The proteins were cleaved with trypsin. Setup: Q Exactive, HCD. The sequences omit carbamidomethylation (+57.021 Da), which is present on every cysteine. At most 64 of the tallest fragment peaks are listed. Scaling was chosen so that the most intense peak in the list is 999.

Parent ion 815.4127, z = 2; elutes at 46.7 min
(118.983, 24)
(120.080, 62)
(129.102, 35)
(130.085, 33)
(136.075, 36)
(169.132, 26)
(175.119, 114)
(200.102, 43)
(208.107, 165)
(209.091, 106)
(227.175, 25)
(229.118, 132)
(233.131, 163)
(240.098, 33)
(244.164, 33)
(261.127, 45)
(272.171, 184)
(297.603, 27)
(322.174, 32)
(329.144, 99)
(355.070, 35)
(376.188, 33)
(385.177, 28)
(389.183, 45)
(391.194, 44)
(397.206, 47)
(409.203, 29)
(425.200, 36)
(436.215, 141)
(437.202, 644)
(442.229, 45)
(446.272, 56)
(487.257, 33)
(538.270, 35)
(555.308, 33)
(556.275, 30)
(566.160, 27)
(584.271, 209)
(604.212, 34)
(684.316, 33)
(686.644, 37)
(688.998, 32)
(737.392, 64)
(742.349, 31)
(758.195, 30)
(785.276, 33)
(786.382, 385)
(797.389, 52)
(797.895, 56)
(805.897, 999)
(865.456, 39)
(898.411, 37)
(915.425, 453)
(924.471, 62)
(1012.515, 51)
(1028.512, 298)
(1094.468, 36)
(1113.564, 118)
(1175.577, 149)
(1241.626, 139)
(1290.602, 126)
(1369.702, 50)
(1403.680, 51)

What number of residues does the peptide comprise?
Residue count: 13.

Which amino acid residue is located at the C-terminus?
Arginine, symbol R.

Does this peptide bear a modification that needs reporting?
Yes, list oxidation on M1.

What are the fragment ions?
120.080 is imm F | 136.075 is imm Y | 175.119 is y1+ | 233.131 is a2+ | 261.127 is b2+ | 389.183 is b3+ | 446.272 is y4+ | 737.392 is y6+ | 865.456 is y7+ | 1012.515 is y8+ | 1113.564 is y9+ | 1241.626 is y10+ | 1369.702 is y11+

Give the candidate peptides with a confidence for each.
M(+15.99)IQQTFQQYASLR - 95%
Probable co-eluting peptide: QPLDFIEGNQNTPR [z=2] - 272.171 is y2+ | 786.382 is y7+ | 915.425 is y8+ | 1028.512 is y9+ | 1175.577 is y10+ | 1290.602 is y11+